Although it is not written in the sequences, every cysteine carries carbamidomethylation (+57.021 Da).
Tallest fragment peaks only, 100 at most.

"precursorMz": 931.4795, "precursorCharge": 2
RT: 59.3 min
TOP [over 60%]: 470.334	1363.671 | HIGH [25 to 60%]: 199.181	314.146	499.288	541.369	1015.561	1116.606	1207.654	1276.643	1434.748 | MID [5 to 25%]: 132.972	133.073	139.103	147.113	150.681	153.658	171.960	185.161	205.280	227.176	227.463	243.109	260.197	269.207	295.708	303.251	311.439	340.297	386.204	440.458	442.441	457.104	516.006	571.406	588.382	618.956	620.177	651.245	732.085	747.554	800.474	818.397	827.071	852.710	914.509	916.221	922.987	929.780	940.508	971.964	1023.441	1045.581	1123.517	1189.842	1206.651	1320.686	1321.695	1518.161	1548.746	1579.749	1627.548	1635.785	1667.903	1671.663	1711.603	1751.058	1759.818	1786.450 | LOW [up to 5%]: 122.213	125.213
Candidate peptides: {"IISNASCTTNCVAPLIK": 0.99}
Modified residues: only the fixed ones | Monoisotopic mass: 1860.9438 Da | Precursor error: +0.4 ppm | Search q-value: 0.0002 | Protein: Glyceraldehyde-3-phosphate dehydrogenase, typeI (gap, A0A916NUN6) | Residues: 148-164 | Protein's organism: Dehalococcoides mccartyi | Measured neutral mass: 1860.944 Da | Order not fixed by the main ion series: N4-A5, C11-V12, P14-L15
Assignments:
147.113  y1
199.181  a2
227.176  b2
260.197  y2
386.204  internal ISNA
470.334  y4
499.288  b5
541.369  y5
800.474  y7
818.397  y15^2
914.509  y8
1015.561  y9
1116.606  y10
1276.643  y11
1363.671  y12
1548.746  y14
1635.785  y15

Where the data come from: Sample: Dehalococcoides mccartyi CBDB1. Sample conditions: strain: CBDB1; material: cells; medium: carbonate-buffered synthetic medium with acetate, hydrogen and 1,2,3-trichlorobenzene. The proteins had been digested by trypsin.